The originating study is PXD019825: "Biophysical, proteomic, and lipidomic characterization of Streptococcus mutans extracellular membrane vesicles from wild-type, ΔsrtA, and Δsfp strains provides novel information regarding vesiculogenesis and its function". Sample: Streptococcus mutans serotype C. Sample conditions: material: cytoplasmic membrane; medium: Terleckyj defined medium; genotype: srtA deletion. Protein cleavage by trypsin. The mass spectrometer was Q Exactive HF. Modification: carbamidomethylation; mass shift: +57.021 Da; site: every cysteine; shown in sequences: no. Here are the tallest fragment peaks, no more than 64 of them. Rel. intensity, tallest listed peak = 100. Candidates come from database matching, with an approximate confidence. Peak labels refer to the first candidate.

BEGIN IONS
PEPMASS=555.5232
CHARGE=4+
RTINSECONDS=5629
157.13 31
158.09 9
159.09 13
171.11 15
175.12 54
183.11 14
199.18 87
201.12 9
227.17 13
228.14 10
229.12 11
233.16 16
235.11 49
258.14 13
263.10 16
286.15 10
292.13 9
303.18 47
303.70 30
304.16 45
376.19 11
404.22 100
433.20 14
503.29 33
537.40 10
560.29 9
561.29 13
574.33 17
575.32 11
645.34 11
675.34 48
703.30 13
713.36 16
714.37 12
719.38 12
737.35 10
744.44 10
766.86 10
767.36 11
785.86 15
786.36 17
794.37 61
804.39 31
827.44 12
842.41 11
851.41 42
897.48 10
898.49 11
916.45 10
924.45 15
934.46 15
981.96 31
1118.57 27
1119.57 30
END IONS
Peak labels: 158.09 y(1)-NH3, 159.09 imm W, 175.12 y(1), 235.11 a(2), 263.10 b(2), 286.15 y(2)-NH3, 303.18 y(2), 404.22 y(3), 713.36 b(11)-H2O++
Interpretation: DFRPLLMTWWPDQETQR (confidence 90%)
Modifications: none
Theoretical neutral mass: 2218.0630 Da
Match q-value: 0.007
Source protein: Glucosyltransferase-SI (gtfC, P13470)